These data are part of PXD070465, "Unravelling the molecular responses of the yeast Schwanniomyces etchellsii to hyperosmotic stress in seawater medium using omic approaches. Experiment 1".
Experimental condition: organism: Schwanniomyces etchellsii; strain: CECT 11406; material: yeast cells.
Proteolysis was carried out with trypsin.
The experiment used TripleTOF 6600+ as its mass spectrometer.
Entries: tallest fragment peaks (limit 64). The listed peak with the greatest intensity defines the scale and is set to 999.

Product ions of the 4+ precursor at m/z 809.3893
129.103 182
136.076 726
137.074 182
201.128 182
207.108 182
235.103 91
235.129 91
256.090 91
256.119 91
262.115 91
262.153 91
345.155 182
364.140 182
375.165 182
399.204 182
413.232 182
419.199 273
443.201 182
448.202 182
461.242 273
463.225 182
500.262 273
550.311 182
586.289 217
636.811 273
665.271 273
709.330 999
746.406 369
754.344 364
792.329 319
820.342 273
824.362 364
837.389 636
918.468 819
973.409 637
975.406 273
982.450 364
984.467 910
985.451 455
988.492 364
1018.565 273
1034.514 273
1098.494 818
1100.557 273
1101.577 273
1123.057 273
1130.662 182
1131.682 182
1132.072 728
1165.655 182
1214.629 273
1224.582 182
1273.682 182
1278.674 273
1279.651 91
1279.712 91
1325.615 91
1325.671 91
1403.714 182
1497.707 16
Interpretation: VSNM(ox)SFQYPGTSKPQIQNINFQC(cam)SLSSR
Match confidence: 90%
Modifications: oxidation on M4 and carbamidomethylation on C23
Elemental formula: C138H216N40O46S2
Precursor mass error: +1.5 ppm
Explained intensity: 35%
Backbone bonds with an ion: 7 of 27
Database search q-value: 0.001
Precursor neutral mass: 3233.528 Da
Ions assigned:
129.103 182 ?
136.076 726 imm. Y
137.074 182 ?
201.128 182 ?
207.108 182 ?
235.103 91 ?
235.129 91 ?
256.090 91 ?
256.119 91 ?
262.115 91 ?
262.153 91 y2
345.155 182 ?
364.140 182 ?
375.165 182 ?
399.204 182 ?
413.232 182 ?
419.199 273 y7++
443.201 182 ?
448.202 182 ?
461.242 273 ?
463.225 182 ?
500.262 273 ?
550.311 182 ?
586.289 217 ?
636.811 273 ?
665.271 273 b6-NH3
709.330 999 y6
746.406 369 ?
754.344 364 ?
792.329 319 b7-H2O
820.342 273 ?
824.362 364 ?
837.389 636 y7
918.468 819 ?
973.409 637 b8
975.406 273 ?
982.450 364 ?
984.467 910 y8
985.451 455 ?
988.492 364 ?
1018.565 273 ?
1034.514 273 ?
1098.494 818 y9
1100.557 273 ?
1101.577 273 ?
1123.057 273 y20-NH3++
1130.662 182 ?
1131.682 182 ?
1132.072 728 ?
1165.655 182 ?
1214.629 273 ?
1224.582 182 ?
1273.682 182 ?
1278.674 273 ?
1279.651 91 ?
1279.712 91 ?
1325.615 91 y11
1325.671 91 ?
1403.714 182 ?
1497.707 16 ?